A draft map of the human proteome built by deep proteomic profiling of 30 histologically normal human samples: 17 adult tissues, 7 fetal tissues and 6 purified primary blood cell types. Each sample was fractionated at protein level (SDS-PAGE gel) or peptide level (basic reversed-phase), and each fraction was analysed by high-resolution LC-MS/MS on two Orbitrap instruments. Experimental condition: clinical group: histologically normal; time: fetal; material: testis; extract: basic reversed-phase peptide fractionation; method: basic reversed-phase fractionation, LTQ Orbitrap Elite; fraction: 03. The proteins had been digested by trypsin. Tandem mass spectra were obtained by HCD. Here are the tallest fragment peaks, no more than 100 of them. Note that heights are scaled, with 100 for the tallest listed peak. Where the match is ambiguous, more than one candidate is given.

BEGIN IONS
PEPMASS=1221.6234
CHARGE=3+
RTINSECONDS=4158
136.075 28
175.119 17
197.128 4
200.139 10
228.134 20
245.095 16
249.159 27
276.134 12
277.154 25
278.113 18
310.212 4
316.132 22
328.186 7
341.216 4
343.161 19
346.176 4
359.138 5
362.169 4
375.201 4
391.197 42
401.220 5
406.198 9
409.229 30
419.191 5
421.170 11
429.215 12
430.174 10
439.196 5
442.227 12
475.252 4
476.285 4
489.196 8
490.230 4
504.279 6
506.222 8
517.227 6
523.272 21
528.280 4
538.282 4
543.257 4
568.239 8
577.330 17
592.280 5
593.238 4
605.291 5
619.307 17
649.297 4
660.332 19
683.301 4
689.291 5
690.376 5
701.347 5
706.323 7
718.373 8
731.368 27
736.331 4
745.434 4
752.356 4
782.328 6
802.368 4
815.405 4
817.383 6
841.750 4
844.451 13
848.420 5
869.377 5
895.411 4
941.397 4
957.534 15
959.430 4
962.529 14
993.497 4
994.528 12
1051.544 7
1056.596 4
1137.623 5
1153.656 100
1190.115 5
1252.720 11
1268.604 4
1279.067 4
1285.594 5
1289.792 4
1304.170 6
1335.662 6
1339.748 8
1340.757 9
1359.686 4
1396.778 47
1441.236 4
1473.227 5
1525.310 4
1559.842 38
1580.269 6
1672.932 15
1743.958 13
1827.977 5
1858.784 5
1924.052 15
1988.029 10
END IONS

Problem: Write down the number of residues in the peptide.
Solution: Peptide length = 31 residues.

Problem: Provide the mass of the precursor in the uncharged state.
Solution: First m/z − 1.00728, then × 3: 3661.848 Da.

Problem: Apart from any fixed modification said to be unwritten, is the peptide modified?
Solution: Yes - oxidation on M15.

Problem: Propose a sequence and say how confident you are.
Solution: {"LYNLDVFQYELYNPM(ox)ALYGSVPVLLAHNPHR": "very strong, 99%"}

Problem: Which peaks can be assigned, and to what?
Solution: y1 at 175.119, y3 at 409.229, y4 at 523.272, y5 at 660.332, y6 at 731.368, y7 at 844.451, y8 at 957.534, y9 at 1056.596, y10 at 1153.656, y10(2+) at 577.330, y11 at 1252.720, y12 at 1339.748, y13 at 1396.778, y14 at 1559.842, y15 at 1672.932, y16 at 1743.958, y18 at 1988.029, y18(2+) at 994.528, y19(2+) at 1051.544, y23(2+) at 1335.662, y25(2+) at 1473.227, y27(2+) at 1580.269, b2 at 277.154, b3 at 391.197, b4 at 504.279, b5 at 619.307, b6 at 718.373, b8 at 993.497, b10 at 1285.594, y13-17(2+) at 690.376, y18-64 at 1924.052, y18-64(2+) at 962.529, y25-64(2+) at 1441.236, b6-17 at 701.347, b7-17 at 848.420, a2 at 249.159, a4 at 476.285, VP internal at 197.128, NL-28 internal at 200.139, NL internal at 228.134, PM(ox) internal at 245.095, FQ internal at 276.134, YN internal at 278.113, PVL internal at 310.212, PM(ox)A internal at 316.132, LDV internal at 328.186, NLD internal at 343.161, NPM(ox) internal at 359.138, DVF internal at 362.169, VFQ internal at 375.201, YEL internal at 406.198, QYE internal at 421.170, PM(ox)AL internal at 429.215, NPM(ox)A internal at 430.174, FQY internal at 439.196, NLDV internal at 442.227, LDVF internal at 475.252, DVFQ internal at 490.230, YNLD internal at 506.222, FQYE internal at 568.239, PM(ox)ALY internal at 592.280, PM(ox)ALYG internal at 649.297, imm Y at 136.075, y12 M+1 at 1340.757

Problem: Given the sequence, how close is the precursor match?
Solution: Calculated m/z 1221.6203 implies an error of +2.5 ppm.

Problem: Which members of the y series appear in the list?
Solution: y1, y3, y4, y5, y6, y7, y8, y9, y10, y11, y12, y13, y14, y15, y16, y18, y19, y23, y25 and y27.

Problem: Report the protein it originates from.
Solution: Neutral alpha-glucosidase AB (GANAB, Q14697), residues 279 to 309.